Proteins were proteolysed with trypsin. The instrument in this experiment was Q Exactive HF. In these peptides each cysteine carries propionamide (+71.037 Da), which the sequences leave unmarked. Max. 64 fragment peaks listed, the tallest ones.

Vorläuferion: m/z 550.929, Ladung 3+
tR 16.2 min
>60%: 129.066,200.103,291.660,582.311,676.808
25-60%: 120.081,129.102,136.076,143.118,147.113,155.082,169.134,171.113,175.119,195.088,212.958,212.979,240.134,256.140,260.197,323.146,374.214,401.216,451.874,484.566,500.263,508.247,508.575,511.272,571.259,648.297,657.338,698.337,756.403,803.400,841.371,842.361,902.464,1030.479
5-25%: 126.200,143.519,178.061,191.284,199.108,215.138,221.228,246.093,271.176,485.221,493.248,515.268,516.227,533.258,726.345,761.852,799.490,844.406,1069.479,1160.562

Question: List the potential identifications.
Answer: GAAVGHQGEFDAHQAR
Reliability: 99%

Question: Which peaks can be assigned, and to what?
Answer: 120.08: immonium F | 129.07: b2 | 143.12: int. AV-CO | 171.11: int. AV | 175.12: y1 | 195.09: int. GH | 200.10: b3 | 256.14: y4(2+) | 291.66: y5(2+) | 323.15: int. GHQ | 374.21: y3 | 484.57: y13(3+) | 493.25: b6 | 511.27: y4 | 571.26: y10-NH3(2+) | 582.31: y5 | 648.30: y11(2+) | 676.81: y12(2+) | 726.35: y13(2+) | 761.85: y14(2+) | 844.41: y7 | 1030.48: y9 | 1069.48: b11